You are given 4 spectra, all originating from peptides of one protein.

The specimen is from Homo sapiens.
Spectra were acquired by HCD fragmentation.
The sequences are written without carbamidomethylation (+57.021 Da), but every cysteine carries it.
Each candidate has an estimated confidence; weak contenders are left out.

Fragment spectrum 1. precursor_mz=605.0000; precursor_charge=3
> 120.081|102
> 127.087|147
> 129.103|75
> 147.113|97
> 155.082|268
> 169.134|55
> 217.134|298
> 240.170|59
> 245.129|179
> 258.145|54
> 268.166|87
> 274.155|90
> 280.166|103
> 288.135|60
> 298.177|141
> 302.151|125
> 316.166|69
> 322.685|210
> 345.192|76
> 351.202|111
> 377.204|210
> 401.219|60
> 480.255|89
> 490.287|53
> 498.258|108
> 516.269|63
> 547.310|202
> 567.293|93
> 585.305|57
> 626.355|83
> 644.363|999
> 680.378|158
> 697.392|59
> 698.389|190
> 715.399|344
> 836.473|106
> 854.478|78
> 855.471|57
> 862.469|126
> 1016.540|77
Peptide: TPVTWLVGPFAPGITEK
Chance of being right: 0.99
Peaks accounted for: 147.113 = y1, 377.204 = y3, 490.287 = y4, 547.310 = y5, 274.155 = y5^2+, 644.363 = y6, 322.685 = y6^2+, 715.399 = y7, 862.469 = y8, 1016.540 = y10, 298.177 = b3, 585.305 = b5, 698.389 = b6, 854.478 = b8, 129.103 = y1-18, 258.145 = y2-18, 626.355 = y6-18, 697.392 = y7-18, 280.166 = b3-18, 567.293 = b5-18, 680.378 = b6-18, 836.473 = b8-18, 127.087 = internal GP-28, 155.082 = internal GP, 217.134 = internal PF-28, 245.129 = internal PF, 268.166 = internal PGI, 288.135 = internal TW, 302.151 = internal GPF, 316.166 = internal PFA, 401.219 = internal TWL, 498.258 = internal PGITE, 120.081 = immonium F

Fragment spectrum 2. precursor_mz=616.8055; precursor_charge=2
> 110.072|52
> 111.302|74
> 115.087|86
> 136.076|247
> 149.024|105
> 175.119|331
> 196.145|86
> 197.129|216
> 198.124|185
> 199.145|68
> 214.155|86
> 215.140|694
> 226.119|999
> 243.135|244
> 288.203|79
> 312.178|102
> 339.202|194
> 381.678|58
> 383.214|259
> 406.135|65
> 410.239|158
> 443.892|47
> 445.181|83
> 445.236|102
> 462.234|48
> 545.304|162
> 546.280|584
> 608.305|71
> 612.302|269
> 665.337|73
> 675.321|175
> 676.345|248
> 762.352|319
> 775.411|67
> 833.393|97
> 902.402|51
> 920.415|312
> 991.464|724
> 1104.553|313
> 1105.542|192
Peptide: QIASASEYAHR
Chance of being right: 0.99
Peaks accounted for: 175.119 = y1, 312.178 = y2, 383.214 = y3, 546.280 = y4, 675.321 = y5, 762.352 = y6, 381.678 = y6^2+, 833.393 = y7, 920.415 = y8, 991.464 = y9, 1104.553 = y10, 902.402 = y8-18, 214.155 = a2, 110.072 = immonium H, 136.076 = immonium Y

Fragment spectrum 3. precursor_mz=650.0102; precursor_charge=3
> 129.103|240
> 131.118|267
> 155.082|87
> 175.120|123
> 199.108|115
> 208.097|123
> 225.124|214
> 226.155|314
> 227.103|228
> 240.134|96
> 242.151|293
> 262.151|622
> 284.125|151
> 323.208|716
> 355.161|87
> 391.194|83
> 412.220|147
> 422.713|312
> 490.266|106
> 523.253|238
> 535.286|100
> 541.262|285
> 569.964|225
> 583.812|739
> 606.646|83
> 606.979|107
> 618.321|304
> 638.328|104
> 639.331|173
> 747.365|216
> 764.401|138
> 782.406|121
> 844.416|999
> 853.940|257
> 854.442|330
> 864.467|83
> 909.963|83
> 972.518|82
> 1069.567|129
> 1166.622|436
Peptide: LQGPEKEPPKPEQVESR
Chance of being right: 0.99
Peaks accounted for: 175.120 = y1, 262.151 = y2, 391.194 = y3, 490.266 = y4, 618.321 = y5, 747.365 = y6, 844.416 = y7, 422.713 = y7^2+, 972.518 = y8, 1069.567 = y9, 535.286 = y9^2+, 1166.622 = y10, 583.812 = y10^2+, 853.940 = y15^2+, 242.151 = b2, 782.406 = b7, 639.331 = y11-18^2+, 225.124 = b2-17, 764.401 = b7-18, 155.082 = internal GP, 199.108 = internal PE-28, 226.155 = internal PK, 227.103 = internal PE, 284.125 = internal GPE, 323.208 = internal PPK, 355.161 = internal PEQ, 412.220 = internal GPEK, 854.442 = y15^2+ 13C

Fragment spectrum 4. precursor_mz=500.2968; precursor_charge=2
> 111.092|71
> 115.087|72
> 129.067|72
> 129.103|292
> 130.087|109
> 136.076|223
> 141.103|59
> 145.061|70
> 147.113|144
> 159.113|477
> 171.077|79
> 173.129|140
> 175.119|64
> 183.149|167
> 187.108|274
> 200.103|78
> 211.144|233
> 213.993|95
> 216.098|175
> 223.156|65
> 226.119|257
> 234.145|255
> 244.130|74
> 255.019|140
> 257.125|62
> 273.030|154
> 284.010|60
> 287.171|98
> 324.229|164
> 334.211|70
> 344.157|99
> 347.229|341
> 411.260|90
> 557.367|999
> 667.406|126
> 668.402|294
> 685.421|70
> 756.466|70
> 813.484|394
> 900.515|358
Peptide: VSGAQPILSK
Chance of being right: 0.99
Peaks accounted for: 147.113 = y1, 234.145 = y2, 347.229 = y3, 557.367 = y5, 685.421 = y6, 756.466 = y7, 813.484 = y8, 900.515 = y9, 187.108 = b2, 244.130 = b3, 129.103 = y1-18, 130.087 = y1-17, 668.402 = y6-17, 334.211 = y6-18^2+, 226.119 = b3-18, 159.113 = a2, 129.067 = internal GA, 145.061 = internal SG, 183.149 = internal PI-28, 200.103 = internal AQ, 211.144 = internal PI, 216.098 = internal SGA, 257.125 = internal GAQ, 324.229 = internal PIL, 344.157 = internal SGAQ, 411.260 = internal PILS

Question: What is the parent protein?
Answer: Perilipin-3 (PLIN3, O60664).

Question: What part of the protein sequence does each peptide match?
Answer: VSGAQPILSK (75-84), QIASASEYAHR (88-98), LQGPEKEPPKPEQVESR (309-325), TPVTWLVGPFAPGITEK (412-428).

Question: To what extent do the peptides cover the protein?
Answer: That is 55 of 434 residues, so 13%.